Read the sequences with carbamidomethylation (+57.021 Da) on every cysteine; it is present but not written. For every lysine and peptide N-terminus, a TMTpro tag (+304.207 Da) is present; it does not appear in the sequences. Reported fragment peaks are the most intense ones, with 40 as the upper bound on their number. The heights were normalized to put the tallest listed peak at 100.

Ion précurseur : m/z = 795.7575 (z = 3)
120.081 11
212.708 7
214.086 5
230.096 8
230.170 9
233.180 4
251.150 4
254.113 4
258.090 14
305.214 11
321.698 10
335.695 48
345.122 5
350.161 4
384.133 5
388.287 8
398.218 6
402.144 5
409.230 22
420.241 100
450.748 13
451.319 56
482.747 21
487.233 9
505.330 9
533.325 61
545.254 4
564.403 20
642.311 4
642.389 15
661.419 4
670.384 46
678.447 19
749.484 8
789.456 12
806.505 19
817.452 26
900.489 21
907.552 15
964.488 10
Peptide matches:
1. DIHFM[Oxidation]PCSGLTGANIK (confidence 80%)
2. DIHFM[Oxidation]PCSGLTGANLK (confidence 20%)
The sequence fits with Ile and with Leu.
Ions assigned under the best match: 451.319 is y(1)+ +K; 564.403 is y(2)+ +I; 678.447 is y(3)+ +N; 749.484 is y(4)+ +A; 806.505 is y(5)+ +G; 907.552 is y(6)+ +T; 420.241 is b(1)+ +D; 533.325 is b(2)+ +I; 670.384 is b(3)+ +H; 335.695 is b(3)++; 817.452 is b(4)+ +F; 409.230 is b(4)++; 964.488 is b(5)+ +M[Oxidation]; 482.747 is b(5)++; 661.419 is y(3)-NH3+; 900.489 is b(5)-CH4SO+; 505.330 is a(2)+; 642.389 is a(3)+; 789.456 is a(4)+; 230.096 is internal PC-CO; 251.150 is internal IH; 258.090 is internal PC; 345.122 is internal PCS; 398.218 is internal IHF; 402.144 is internal PCSG; 545.254 is internal IHFM[Oxidation]; 120.081 is immonium F; 305.214 is intact tag

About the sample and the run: Source species: Rattus norvegicus. The sample: material: whole brain. The digesting enzyme was trypsin. The instrument in this experiment was Orbitrap Fusion; ions were fragmented by HCD.